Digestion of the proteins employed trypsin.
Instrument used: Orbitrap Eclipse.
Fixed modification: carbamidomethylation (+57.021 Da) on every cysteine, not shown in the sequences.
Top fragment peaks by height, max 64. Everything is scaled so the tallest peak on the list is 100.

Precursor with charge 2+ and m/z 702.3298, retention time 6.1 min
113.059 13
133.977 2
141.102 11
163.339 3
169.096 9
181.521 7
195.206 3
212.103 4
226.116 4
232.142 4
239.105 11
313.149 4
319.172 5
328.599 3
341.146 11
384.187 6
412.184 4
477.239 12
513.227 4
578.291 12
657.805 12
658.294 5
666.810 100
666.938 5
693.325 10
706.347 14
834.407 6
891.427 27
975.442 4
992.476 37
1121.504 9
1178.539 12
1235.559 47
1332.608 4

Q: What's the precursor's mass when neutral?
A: Subtract 1.00728 from the m/z and multiply the result by 2: 1402.645 Da.

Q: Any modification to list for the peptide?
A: No, there is none to report.

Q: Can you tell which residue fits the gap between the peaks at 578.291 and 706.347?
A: gap=128.056; residue=glutamine (Q); residue mass=128.059

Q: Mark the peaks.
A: 232.142 is y2 +GR; 319.172 is y3 +S; 477.239 is y5 +GT; 578.291 is y6 +T; 706.347 is y7 +Q; 834.407 is y8 +Q; 891.427 is y9 +G; 992.476 is y10 +T; 1121.504 is y11 +E; 1178.539 is y12 +G; 1235.559 is y13 +G; 1332.608 is y14 +P; 666.810 is y14++; 169.096 is b2 +AP; 226.116 is b3 +G; 412.184 is b5 +GE; 513.227 is b6 +T; 975.442 is y10-NH3; 657.805 is y14-H2O++; 658.294 is y14-NH3++; 141.102 is a2; 384.187 is a5; 693.325 is parent-H2O++; 212.103 is PGG internal; 341.146 is PGGE internal

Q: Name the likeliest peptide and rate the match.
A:
1. APGGETGQQTGTSGR (prob. 99%)

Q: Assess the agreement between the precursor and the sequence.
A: Compared with the calculated m/z (702.3291), the error amounts to +1.0 ppm.

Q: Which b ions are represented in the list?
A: b2, b3, b5 and b6.

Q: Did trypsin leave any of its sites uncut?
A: There are none.